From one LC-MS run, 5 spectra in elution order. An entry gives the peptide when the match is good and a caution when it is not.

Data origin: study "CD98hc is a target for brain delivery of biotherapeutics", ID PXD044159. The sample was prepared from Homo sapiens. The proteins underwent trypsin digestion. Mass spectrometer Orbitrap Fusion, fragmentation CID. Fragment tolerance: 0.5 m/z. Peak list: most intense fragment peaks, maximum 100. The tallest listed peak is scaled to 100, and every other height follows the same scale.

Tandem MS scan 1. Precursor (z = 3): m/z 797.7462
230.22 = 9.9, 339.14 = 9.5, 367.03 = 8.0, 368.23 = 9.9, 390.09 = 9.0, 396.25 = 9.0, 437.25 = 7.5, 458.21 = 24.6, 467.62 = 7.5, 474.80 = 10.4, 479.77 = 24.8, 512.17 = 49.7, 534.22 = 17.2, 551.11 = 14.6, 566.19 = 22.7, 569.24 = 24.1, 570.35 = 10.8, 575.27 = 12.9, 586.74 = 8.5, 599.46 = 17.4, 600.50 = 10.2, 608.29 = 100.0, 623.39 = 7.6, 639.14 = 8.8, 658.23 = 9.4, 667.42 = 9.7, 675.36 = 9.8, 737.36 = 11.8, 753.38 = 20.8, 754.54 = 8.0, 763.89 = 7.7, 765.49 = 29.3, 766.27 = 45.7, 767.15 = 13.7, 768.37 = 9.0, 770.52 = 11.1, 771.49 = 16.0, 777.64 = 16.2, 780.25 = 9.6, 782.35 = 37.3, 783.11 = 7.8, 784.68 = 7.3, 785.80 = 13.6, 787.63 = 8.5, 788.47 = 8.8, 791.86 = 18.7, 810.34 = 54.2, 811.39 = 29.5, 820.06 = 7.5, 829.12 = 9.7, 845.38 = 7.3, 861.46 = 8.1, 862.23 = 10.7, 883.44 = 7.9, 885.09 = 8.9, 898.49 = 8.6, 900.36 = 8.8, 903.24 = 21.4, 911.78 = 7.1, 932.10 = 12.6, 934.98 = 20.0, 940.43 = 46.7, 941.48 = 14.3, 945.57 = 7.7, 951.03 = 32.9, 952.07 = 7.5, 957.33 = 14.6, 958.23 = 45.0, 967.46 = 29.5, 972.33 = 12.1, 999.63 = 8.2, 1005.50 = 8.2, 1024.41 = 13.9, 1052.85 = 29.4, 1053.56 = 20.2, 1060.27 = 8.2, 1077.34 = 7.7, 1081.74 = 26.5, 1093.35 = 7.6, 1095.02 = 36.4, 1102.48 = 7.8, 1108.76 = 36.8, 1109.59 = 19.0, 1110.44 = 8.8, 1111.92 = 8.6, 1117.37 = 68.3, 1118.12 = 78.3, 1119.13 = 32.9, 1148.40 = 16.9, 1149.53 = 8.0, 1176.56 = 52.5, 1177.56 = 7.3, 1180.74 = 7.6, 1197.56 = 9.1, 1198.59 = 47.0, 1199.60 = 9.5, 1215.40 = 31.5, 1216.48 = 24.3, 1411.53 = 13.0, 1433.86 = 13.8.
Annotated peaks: 458.21 = y4+ | 479.77 = y9++ | 512.17 = b3+ | 569.24 = b4+ | 570.35 = b4+ isotope | 608.29 = y12++ | 658.23 = y13++ | 753.38 = b6+ | 754.54 = b6+ isotope | 782.35 = a7+ or y16-H2O++ | 788.47 = y7+ | 810.34 = b7+ | 811.39 = b7+ isotope | 820.06 = y17++ | 845.38 = y8+ | 911.78 = y19++ | 940.43 = y20++ | 967.46 = b19++ | 1024.41 = b20++ | 1052.85 = y22++ or b21++ | 1077.34 = b10+ | 1102.48 = y11+ | 1108.76 = b22++ | 1176.56 = b11+ | 1177.56 = b11+ isotope | 1197.56 = y12-H2O+ | 1215.40 = y12+ | 1216.48 = y12+ isotope
Peptide matches:
1) (tmt)-GPQGPSGPP(ox)GVP(ox)GSP(ox)GSSRP(ox)GLR, probability 0.70
2) anything else, probability 0.30

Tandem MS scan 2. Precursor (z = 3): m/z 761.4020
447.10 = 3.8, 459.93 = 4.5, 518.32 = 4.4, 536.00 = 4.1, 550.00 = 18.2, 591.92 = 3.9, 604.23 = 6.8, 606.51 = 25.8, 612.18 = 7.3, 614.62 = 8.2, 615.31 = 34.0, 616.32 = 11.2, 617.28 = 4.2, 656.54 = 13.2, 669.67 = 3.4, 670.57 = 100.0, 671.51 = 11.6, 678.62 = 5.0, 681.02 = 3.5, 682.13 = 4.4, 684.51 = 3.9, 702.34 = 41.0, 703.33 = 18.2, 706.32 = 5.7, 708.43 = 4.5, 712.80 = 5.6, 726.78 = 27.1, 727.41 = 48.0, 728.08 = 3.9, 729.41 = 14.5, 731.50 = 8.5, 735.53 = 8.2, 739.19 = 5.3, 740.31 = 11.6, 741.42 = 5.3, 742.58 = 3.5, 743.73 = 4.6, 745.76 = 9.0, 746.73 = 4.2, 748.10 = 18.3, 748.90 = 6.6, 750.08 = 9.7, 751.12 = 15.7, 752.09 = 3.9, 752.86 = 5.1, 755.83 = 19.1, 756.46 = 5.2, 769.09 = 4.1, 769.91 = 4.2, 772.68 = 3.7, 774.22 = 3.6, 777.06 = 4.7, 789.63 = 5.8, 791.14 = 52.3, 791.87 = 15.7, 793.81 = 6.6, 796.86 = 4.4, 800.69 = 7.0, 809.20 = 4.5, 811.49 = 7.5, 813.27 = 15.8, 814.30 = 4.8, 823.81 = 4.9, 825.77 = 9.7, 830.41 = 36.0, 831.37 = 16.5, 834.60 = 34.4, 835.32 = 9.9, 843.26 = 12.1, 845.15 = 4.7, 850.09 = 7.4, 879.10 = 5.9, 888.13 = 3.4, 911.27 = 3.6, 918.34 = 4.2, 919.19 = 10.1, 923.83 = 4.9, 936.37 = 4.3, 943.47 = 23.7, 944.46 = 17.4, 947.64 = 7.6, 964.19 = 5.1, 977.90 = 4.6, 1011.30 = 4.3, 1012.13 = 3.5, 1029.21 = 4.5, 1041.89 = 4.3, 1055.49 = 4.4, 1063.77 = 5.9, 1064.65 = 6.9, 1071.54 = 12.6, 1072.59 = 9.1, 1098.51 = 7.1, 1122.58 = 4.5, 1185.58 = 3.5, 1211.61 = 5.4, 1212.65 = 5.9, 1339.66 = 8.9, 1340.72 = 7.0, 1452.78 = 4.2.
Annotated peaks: 518.32 = y5+ | 550.00 = b7++ | 606.51 = b8++ | 615.31 = y6+ | 616.32 = y6+ isotope | 670.57 = b9++ | 702.34 = y7+ | 703.33 = y7+ isotope | 726.78 = b10++ | 791.14 = b11++ | 830.41 = y8+ | 831.37 = y8+ isotope | 834.60 = b12++ | 943.47 = y9+ | 944.46 = y9+ isotope | 1071.54 = y10+ | 1072.59 = y10+ isotope | 1098.51 = b7+ | 1211.61 = b8+ | 1339.66 = b9+ | 1340.72 = b9+ isotope | 1452.78 = b10+
Peptide matches:
1) (tmt)-SRPYMAYLQIQSPAGQSR, probability 0.99
Monoisotopic mass: 2281.1840 Da
Precursor mass error: +0.1 ppm
Explained intensity: 48%
Bond coverage: 7 of 17
Termini: one end was not made by the enzyme

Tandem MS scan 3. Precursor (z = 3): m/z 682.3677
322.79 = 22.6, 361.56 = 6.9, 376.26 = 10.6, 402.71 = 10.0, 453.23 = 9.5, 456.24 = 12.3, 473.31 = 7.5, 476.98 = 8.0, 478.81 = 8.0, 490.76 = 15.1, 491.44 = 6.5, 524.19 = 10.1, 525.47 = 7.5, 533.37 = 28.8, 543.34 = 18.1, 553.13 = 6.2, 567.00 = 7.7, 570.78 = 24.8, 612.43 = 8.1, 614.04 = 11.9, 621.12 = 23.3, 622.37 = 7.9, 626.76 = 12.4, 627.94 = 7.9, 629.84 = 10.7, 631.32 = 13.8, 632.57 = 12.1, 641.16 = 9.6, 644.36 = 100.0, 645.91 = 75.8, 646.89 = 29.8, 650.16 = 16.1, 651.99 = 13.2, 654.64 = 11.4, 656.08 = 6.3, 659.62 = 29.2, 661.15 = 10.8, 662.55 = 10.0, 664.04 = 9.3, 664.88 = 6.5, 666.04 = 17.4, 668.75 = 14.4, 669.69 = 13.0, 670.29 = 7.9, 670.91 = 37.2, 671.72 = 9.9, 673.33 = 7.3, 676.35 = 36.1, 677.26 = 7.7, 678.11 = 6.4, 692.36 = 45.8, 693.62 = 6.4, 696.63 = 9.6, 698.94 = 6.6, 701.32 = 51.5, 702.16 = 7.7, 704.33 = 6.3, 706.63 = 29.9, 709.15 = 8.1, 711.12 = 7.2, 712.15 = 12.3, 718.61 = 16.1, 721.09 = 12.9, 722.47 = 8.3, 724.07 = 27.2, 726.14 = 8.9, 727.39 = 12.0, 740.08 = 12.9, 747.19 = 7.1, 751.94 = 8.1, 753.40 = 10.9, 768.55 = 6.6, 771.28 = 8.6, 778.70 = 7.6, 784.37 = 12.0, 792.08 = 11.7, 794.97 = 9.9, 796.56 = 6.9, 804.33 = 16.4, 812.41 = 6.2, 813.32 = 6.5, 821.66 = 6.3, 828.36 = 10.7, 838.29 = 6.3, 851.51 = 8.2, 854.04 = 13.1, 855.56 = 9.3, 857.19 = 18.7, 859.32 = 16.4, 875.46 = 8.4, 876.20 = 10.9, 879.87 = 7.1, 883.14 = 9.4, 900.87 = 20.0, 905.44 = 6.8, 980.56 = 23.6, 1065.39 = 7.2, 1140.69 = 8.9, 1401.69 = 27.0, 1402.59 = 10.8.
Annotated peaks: 322.79 = y4++ | 376.26 = y1+ | 402.71 = y5++ | 453.23 = y6++ | 456.24 = b2+ | 490.76 = b8++ | 533.37 = y7++ | 543.34 = b3+ | 570.78 = b9++ | 612.43 = a4+ or b10-H2O++ | 631.32 = y9++ | 644.36 = y4+ | 676.35 = precursor-H2O+++ | 692.36 = b11-H2O++ | 701.32 = b11++ | 727.39 = b5+ | 751.94 = y12++ | 784.37 = b6+ | 804.33 = y5+ | 905.44 = y6+ | 980.56 = b8+ | 1065.39 = y7+ | 1140.69 = b9+ | 1401.69 = b11+ | 1402.59 = b11+ isotope
Peptide matches:
1) (tmt)-LLSPSGPVC(cam)TC(cam)PNGK(tmt), probability 0.99
Monoisotopic mass: 2044.0851 Da
Precursor mass error: -1.9 ppm
Explained intensity: 37%
Bond coverage: 9 of 14
Termini: one end was not made by the enzyme

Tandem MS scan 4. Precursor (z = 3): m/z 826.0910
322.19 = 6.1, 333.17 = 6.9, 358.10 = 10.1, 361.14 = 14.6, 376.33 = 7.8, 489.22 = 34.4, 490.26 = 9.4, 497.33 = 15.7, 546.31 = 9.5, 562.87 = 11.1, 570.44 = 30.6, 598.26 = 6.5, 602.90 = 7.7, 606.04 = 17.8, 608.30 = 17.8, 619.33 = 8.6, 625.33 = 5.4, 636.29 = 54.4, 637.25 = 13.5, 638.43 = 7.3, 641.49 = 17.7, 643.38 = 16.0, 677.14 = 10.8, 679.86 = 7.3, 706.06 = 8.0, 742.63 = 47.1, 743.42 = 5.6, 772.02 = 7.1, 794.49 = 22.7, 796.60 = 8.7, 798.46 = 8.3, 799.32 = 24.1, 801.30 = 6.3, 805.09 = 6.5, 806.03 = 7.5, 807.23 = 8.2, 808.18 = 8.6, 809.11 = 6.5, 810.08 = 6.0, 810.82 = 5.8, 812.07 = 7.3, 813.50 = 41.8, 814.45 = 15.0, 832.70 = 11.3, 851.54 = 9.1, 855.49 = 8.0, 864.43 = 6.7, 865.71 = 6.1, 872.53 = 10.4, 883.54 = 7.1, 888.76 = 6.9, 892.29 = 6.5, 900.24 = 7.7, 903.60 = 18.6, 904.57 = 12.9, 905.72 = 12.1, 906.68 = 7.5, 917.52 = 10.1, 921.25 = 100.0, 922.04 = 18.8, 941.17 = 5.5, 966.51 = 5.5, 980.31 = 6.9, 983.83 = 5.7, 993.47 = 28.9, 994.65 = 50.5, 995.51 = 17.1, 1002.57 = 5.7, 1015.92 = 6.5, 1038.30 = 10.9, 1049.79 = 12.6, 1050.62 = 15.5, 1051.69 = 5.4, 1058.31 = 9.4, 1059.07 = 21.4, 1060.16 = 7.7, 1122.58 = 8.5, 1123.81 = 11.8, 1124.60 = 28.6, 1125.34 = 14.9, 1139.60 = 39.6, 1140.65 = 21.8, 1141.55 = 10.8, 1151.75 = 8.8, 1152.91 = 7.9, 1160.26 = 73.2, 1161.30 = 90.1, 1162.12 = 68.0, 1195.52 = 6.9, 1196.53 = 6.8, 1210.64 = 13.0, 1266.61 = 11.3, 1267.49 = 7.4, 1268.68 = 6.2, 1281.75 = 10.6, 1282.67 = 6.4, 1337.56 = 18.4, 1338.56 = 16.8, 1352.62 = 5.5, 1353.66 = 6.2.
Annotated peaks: 322.19 = y4++ | 333.17 = a1+ | 361.14 = b1+ | 376.33 = y1+ | 489.22 = b2+ | 490.26 = b2+ isotope | 546.31 = y3+ | 570.44 = y9++ | 606.04 = y10++ | 608.30 = a3+ | 636.29 = b3+ | 637.25 = b3+ isotope | 641.49 = y11++ | 643.38 = y4+ | 677.14 = y12++ | 742.63 = y13++ | 813.50 = y6+ | 814.45 = y6+ isotope | 832.70 = b13++ | 864.43 = b5+ | 872.53 = y15++ | 917.52 = b15++ | 921.25 = y16++ | 993.47 = b6+ | 994.65 = y17++ | 1122.58 = y9-NH3+ | 1124.60 = b7+ | 1139.60 = y9+ | 1140.65 = y9+ isotope | 1195.52 = b8+ | 1210.64 = y10+ | 1266.61 = b9+ | 1267.49 = b9+ isotope | 1281.75 = y11+ | 1282.67 = y11+ isotope | 1337.56 = b10+ | 1338.56 = b10+ isotope | 1352.62 = y12+
Peptide matches:
1) (tmt)-MQFPMEMAAAP(ox)GRP(ox)GPP(ox)GK(tmt), probability 0.70
2) anything else, probability 0.30

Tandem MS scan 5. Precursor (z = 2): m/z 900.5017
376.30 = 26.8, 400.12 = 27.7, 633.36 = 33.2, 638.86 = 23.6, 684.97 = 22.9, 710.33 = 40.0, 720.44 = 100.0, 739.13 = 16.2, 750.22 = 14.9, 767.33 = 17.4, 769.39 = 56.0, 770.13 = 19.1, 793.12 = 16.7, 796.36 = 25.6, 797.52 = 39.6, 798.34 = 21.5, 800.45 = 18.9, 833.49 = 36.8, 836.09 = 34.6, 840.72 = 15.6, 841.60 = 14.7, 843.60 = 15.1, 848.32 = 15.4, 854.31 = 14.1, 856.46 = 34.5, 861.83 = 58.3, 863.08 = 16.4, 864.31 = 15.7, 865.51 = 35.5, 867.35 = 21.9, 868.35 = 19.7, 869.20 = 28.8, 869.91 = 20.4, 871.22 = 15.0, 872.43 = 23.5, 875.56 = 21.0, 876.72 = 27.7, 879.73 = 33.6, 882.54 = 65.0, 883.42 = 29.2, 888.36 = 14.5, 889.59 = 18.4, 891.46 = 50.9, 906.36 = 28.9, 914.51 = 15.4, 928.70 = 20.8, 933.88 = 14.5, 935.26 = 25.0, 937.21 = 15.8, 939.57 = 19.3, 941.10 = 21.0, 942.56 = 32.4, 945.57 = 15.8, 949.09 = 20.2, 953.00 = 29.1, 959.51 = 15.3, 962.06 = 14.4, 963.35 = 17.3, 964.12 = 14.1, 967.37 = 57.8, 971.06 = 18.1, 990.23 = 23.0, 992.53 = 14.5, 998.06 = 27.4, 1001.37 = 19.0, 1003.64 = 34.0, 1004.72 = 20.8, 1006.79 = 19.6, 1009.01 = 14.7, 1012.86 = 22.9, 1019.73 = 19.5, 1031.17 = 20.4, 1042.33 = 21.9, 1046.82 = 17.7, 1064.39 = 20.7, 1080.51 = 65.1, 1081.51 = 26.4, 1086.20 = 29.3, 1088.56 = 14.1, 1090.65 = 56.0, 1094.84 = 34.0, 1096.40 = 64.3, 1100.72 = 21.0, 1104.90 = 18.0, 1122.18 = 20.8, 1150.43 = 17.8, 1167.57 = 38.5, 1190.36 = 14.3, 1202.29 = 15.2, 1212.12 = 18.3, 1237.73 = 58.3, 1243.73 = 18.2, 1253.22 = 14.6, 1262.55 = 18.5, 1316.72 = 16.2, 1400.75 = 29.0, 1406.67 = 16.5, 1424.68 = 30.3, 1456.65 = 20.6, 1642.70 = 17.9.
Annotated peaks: 376.30 = y1+ | 400.12 = b3+ | 633.36 = y4+ | 710.33 = b5+ | 720.44 = y5+ | 769.39 = y12++ or a6+ | 797.52 = b6+ | 798.34 = b6+ isotope | 833.49 = y6+ | 854.31 = b7+ | 891.46 = precursor-H2O++ | 967.37 = b8+ | 1003.64 = y8+ | 1004.72 = y8+ isotope | 1080.51 = b9+ | 1081.51 = b9+ isotope | 1090.65 = y9+ | 1167.57 = b10+ | 1237.73 = y10+ | 1400.75 = y11+ | 1406.67 = b13-H2O+ | 1424.68 = b13+
Peptide matches:
1) YVHYFSGLLSGSIK(tmt), probability 0.99
Monoisotopic mass: 1798.9821 Da
Precursor mass error: +3.8 ppm
Explained intensity: 34%
Bond coverage: 9 of 13